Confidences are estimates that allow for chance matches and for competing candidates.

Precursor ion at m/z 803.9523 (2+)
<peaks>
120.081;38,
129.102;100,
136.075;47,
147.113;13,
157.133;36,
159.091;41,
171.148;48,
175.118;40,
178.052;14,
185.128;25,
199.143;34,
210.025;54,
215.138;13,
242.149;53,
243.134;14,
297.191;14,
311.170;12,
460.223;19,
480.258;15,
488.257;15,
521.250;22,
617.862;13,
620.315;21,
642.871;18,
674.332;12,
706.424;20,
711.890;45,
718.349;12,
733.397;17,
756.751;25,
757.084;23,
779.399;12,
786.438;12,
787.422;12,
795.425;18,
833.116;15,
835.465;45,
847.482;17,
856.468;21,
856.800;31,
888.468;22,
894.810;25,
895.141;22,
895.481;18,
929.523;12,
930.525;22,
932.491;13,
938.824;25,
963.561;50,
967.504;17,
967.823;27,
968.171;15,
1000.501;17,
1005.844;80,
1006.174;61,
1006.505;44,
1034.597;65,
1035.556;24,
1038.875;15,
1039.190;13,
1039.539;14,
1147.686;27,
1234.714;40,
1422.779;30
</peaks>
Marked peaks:
1034.597: y9
242.149: b3
963.561: y8
711.890: y13++
835.465: y7
175.118: y1
1234.714: y11
120.081: imm(F)
157.133: a2
1422.779: y13
1147.686: y10
185.128: b2
706.424: y6
460.223: b5
480.258: y4
617.862: y11++
Peptide matches:
  AIGMSLAKELIFSAR	99%
Formula: C72H123N19O20S; Error: -0.7 ppm; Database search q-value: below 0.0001; Observed mass: 1605.890 Da; Order not fixed by the main ion series: A1-I2, F12-A14

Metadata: The study covers Homo sapiens and Mus musculus. The digesting enzyme was trypsin. Source instrument: Q Exactive.